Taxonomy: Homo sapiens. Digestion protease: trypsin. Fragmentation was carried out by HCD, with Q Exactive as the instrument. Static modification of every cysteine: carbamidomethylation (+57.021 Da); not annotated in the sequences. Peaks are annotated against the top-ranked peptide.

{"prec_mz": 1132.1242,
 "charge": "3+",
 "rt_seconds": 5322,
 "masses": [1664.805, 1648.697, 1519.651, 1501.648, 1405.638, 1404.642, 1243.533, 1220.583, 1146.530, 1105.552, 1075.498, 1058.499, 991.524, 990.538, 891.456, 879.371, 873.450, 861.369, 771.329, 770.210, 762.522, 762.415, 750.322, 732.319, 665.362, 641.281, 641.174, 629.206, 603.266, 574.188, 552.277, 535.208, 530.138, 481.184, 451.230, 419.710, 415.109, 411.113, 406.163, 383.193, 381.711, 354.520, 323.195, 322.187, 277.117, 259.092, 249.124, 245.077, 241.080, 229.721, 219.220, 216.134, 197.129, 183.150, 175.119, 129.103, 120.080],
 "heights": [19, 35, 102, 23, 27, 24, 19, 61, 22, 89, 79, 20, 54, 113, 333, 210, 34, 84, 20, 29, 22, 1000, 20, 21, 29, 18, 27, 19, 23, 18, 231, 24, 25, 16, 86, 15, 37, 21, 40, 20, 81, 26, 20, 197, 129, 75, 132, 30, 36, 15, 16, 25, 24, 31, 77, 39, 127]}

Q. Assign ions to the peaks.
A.
175.119 y1
322.187 y2
451.230 y3
552.277 y4
665.362 y5
762.415 y6
381.711 y6²⁺
891.456 y7
990.538 y8
1105.552 y9
1220.583 y10
277.117 b2
406.163 b3
535.208 b4
750.322 b6
879.371 b7
1075.498 b9
1146.530 b10
1519.651 b13
1648.697 b14
873.450 y7-H2O
1404.642 y12-H3PO4
732.319 b6-H2O
861.369 b7-H2O
1243.533 b11-H2O
1501.648 b13-H2O
249.124 a2
197.129 internal PV
216.134 internal SK
241.080 internal EE-H2O
245.077 internal DE
259.092 internal EE
383.193 internal PVAD
641.281 internal PVADEE
120.080 imm F
1405.638 y12-H3PO4 M+1

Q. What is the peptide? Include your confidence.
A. FEEESKEPVADEEEEDS(ph)DDDVEPITEFR
Est. probability: 99%
Lower-ranked matches: nothing close

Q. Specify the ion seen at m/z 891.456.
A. m/z 891.456 represents y7, namely the last 7 residues (EPITEFR), charge 1+.